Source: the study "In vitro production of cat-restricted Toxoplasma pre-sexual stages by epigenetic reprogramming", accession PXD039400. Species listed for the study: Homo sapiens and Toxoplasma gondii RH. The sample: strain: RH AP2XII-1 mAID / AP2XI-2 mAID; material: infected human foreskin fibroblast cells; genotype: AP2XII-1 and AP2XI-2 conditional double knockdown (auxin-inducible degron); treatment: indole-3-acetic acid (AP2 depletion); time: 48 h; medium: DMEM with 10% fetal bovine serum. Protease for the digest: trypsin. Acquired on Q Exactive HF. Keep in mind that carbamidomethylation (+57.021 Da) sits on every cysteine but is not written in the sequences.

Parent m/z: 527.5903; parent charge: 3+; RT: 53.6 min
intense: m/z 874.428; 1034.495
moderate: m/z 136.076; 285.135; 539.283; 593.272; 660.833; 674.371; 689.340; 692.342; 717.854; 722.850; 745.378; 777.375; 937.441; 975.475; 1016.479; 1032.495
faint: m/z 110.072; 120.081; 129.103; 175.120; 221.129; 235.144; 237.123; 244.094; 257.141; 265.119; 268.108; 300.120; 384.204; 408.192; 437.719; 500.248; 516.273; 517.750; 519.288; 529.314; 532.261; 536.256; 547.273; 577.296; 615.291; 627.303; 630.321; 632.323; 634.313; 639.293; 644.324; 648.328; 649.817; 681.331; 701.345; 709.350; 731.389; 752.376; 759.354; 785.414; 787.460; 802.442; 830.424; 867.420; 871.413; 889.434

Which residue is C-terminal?
Lysine, K.

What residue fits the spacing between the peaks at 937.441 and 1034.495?
Difference 97.054, in line with proline (P) (residue mass 97.053).

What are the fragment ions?
y3 +CTK (408.192), y4 +Q (536.256), y5 +G (593.272), y6 +V (692.342), y9 +GST (937.441), y10 +P (1034.495), y10²⁺ (517.750), y13²⁺ +VFH (709.350), b4 (547.273), b5 +P (644.324), b6 +G (701.345), b8 +ST (889.434), y1-H2O (129.103), y10-H2O (1016.479), b8-H2O (871.413), a2 (235.144), int. VFH (384.204), imm H (110.072), imm F (120.081), imm Y (136.076)

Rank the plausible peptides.
YVFHPGSTVGQCTK
Match confidence: 99%

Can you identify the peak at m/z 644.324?
The peak at m/z 644.324 is assigned to b5, which represents the first 5 residues (YVFHP), charge 1+.

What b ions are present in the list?
b4, b5, b6 and b8.